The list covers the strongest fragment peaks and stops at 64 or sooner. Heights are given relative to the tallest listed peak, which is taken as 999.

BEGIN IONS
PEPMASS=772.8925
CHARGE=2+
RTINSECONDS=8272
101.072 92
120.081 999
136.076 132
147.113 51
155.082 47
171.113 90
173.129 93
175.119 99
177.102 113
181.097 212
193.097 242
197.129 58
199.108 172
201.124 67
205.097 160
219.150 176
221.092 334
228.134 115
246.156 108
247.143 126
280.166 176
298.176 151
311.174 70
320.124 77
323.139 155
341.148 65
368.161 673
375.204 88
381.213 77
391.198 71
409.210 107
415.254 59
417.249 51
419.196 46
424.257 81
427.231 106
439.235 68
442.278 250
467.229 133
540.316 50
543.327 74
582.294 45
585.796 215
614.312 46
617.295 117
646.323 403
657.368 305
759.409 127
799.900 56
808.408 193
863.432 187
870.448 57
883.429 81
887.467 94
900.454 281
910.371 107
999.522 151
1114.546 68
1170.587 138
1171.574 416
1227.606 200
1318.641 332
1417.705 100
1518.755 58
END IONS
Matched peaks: 147.11 = y1 +K; 646.32 = y5; 759.41 = y6 +L; 887.47 = y7 +Q; 1170.59 = y9 +PE[Carbamidomethyl]; 585.80 = y9²⁺; 1227.61 = y10 +G; 614.31 = y10²⁺; 205.10 = b2 +GF; 375.20 = b4 +LG; 870.45 = y7-NH3; 177.10 = a2; 341.15 = int GPE[Carbamidomethyl]; 101.07 = Imm-Q; 120.08 = Imm-F
Suggested sequence: GFLGPE[Carbamidomethyl]QLPEC[Carbamidomethyl]LK, probability 75%; alternatively something else, probability 25%
Measured neutral mass: 1543.770 Da

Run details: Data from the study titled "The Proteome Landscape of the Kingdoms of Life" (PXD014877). Recorded for this sample: organism: Gallus gallus; fraction: high-pH fraction 7. The peptides result from digestion with trypsin. The fragmentation method was HCD, and the measurements were made on Q Exactive.